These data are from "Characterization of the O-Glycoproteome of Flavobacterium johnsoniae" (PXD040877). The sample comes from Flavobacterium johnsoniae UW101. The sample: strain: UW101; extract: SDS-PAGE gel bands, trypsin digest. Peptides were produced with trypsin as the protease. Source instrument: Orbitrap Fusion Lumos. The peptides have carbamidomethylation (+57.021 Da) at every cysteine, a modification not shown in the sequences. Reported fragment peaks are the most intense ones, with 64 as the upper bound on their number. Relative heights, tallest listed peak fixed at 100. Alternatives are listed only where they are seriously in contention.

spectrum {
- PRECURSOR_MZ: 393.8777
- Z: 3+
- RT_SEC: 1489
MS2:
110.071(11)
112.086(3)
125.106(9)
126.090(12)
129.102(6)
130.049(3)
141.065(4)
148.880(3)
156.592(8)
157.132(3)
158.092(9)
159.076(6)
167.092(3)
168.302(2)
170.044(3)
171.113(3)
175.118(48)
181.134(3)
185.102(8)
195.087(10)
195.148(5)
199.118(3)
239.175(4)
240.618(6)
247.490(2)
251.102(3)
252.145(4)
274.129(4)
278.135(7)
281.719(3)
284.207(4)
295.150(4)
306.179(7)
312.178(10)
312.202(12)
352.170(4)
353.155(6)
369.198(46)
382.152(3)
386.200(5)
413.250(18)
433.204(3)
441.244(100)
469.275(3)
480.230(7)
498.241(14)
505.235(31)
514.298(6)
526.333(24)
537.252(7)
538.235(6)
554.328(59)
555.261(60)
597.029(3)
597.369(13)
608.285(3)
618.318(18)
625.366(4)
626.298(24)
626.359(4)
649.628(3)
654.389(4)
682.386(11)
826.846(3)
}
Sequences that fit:
1) (+42.01)-RLELAGEGHR: good, 85%
2) other: speculative, 15%
Mods: acetylation on the N-terminus
Calculated monoisotopic mass: 1178.6156 Da
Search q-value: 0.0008
Source protein: RagB/SusD domain protein (Fjoh_1561, A5FJL9)
Protein positions: 457-466
Measured neutral mass: 1178.611 Da
Fragment matches: immonium H at 110.071, immonium R-NH3 at 112.086, y2++ at 156.592, y1-NH3+ at 158.092, int. GH-CO at 167.092, y1+ at 175.118, y3++ at 185.102, int. GH at 195.087, b1+ at 199.118, y4-H2O++ at 240.618, y5++ at 278.135, a2+ at 284.207, y2-NH3+ at 295.150, y2+ at 312.178, b2+ at 312.202, y3-NH3+ at 352.170, y3+ at 369.198, a3+ at 413.250, b3+ at 441.244, y4-H2O+ at 480.230, y4+ at 498.241, a4+ at 526.333, y5-H2O+ at 537.252, y5-NH3+ at 538.235, b4+ at 554.328, y5+ at 555.261, a5+ at 597.369, y6-H2O+ at 608.285, b5+ at 625.366, y6+ at 626.298, a6+ at 654.389, b6+ at 682.386